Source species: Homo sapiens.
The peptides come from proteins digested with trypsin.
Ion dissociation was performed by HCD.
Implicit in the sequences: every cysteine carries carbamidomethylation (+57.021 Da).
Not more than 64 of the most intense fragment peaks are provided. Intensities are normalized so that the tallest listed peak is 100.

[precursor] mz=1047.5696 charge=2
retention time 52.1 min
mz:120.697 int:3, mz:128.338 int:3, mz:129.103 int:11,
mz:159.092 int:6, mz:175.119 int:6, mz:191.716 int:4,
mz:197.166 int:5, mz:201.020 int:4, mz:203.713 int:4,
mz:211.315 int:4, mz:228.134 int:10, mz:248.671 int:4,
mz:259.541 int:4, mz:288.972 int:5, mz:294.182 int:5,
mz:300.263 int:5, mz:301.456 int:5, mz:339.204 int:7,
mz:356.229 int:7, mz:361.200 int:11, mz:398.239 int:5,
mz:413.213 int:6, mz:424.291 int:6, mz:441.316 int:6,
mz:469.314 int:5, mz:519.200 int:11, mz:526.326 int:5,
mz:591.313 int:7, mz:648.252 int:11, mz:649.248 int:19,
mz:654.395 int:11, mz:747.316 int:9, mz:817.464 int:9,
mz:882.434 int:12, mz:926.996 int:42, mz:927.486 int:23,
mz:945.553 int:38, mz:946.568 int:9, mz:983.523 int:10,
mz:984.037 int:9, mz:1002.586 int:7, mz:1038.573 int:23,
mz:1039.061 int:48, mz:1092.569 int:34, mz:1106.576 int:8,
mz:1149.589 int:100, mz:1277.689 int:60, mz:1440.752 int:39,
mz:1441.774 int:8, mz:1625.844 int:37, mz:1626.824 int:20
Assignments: y1 = 175.119; y2 = 361.200; y4 = 591.313; y6 = 882.434; y8 = 1092.569; y9 = 1149.589; y10 = 1277.689; y11 = 1440.752; y13 = 1625.844; y15(2+) = 926.996; y16(2+) = 983.523; b3 = 356.229; b4 = 469.314; b6 = 654.395; b7 = 817.464; b8 = 945.553; b9 = 1002.586; b3-NH3 = 339.204; p-H2O(2+) = 1038.573; p-NH3(2+) = 1039.061; internal LN = 228.134; internal LNLG = 398.239; internal NLGQ = 413.213; Imm-W = 159.092
Call: KLNLGQYKGPIQYMVWR, confident
Molecular formula: C98H152N26O23S | Matched intensity: 72% | Protein: E3 ubiquitin-protein ligase TRIM69 (TRIM69, Q86WT6) | Residues: 296-312 | Protein's organism: Homo sapiens | Observed mass: 2093.125 Da | Stretches of unproven order: G5-Q6, P10-I11, Q12-Y13, M14-V15